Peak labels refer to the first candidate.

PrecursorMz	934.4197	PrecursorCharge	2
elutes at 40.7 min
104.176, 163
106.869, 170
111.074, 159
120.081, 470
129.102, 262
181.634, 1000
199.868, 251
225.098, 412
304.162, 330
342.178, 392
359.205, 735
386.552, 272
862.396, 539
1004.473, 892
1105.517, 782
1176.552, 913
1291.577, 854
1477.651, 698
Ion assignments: F immonium at 120.081 | b3 at 304.162 | y3-NH3 at 342.178 | y3 at 359.205 | y8 at 862.396 | y10 at 1004.473 | y11 at 1105.517 | y12 at 1176.552 | y13 at 1291.577 | y15 at 1477.651
Best candidate: VFGSGEDATAAGTESEPSR, 90%
Mods: none
Molecular formula: C76H118N22O33
Calculated mass: 1866.8232 Da
Error: +0.9 ppm
Matched intensity: 71%
Backbone bonds with an ion: 8 of 18
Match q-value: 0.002
Source protein: Thioredoxin H2 (TRX2, Q38879)
Residues: 8-26
Taxon: Arabidopsis thaliana
Cleavage: one end was not made by the enzyme

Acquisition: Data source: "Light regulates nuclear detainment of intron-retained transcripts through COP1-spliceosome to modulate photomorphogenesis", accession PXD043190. Source species: Arabidopsis thaliana. Digestion of the proteins employed trypsin. Fragment spectra were generated by HCD and measured on Orbitrap Fusion.